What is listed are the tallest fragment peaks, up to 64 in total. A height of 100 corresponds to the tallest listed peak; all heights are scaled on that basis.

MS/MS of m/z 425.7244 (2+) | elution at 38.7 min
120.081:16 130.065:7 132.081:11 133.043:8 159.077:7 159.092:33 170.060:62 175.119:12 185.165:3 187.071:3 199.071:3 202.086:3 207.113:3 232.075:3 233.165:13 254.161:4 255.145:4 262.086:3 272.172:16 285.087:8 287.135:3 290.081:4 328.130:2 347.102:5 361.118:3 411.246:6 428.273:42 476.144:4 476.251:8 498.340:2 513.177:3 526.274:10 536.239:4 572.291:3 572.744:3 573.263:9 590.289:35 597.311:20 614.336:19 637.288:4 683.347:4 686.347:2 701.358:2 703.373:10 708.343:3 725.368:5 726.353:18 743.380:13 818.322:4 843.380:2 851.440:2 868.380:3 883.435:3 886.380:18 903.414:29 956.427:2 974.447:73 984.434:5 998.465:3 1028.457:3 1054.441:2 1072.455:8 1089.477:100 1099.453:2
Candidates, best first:
* FLNTAER 90%
Mods: none; Chemical formula: C37H59N11O12; Monoisotopic mass: 849.4345 Da; Backbone bonds with an ion: 4 of 6; Order not fixed by the main ion series: N3-T4, A5-E6
Ion assignments: 175.119 [y1] | 590.289 [y5] | 703.373 [y6] | 476.251 [b4] | 287.135 [y2-NH3] | 573.263 [y5-NH3] | 686.347 [y6-NH3] | 233.165 [a2] | 120.081 [immonium F]
Probably mixed in: WDAC(+57.02)EADRPR, charge 3, m/z 425.86; its peaks: 272.172 [y2] | 428.273 [y3] | 614.336 [y5] | 743.380 [y6] | 903.414 [y7] | 974.447 [y8] | 1089.477 [y9]

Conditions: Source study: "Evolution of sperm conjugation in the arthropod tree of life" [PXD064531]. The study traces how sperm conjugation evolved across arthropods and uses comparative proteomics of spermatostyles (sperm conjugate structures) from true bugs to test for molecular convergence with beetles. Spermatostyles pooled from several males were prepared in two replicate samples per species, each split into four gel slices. Experimental condition: organism: Cuerna striata; material: spermatostyles (pooled from several males); extract: SDS-PAGE gel slice, in-gel tryptic digest; fraction: gel slice 2. The peptides result from digestion with trypsin. Source instrument: Orbitrap Fusion Lumos.